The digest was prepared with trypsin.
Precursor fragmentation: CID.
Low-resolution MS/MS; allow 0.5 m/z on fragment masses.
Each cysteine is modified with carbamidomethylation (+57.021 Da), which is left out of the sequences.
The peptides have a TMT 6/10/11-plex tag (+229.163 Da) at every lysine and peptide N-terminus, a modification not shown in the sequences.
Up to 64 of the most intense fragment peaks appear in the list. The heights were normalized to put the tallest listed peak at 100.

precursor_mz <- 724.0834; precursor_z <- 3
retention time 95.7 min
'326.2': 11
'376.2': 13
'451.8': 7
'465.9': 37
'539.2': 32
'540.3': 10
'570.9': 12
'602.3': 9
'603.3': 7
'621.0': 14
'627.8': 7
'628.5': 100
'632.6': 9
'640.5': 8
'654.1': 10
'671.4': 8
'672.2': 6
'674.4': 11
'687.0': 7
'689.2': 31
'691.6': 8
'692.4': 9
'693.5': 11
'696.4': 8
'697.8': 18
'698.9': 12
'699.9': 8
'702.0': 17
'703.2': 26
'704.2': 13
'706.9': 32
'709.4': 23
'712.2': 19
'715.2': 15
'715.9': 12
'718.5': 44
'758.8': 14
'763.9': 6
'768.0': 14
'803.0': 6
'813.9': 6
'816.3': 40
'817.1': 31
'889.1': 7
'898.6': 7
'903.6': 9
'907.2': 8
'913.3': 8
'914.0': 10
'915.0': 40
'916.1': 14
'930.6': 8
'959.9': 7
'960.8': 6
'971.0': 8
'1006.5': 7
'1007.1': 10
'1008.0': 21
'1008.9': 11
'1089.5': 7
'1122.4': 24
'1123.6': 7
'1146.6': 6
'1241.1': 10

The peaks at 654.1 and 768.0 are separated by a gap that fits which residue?
The match is asparagine (N): gap 113.9, residue mass 114.0.

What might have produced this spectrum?
IKTEPLDFNDYK
Certainty: secure
Other contenders: n/a

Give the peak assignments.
{"376.2": "y1", "465.9": "b4++", "539.2": "y2", "540.3": "y2 iso1", "570.9": "b6++", "621.0": "y8++", "628.5": "b7++", "654.1": "y3", "702.0": "b8++", "758.8": "b9++", "768.0": "y4", "816.3": "b10++", "913.3": "b4-NH3", "1122.4": "b6-H2O"}

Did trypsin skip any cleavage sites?
1 in total, after K2.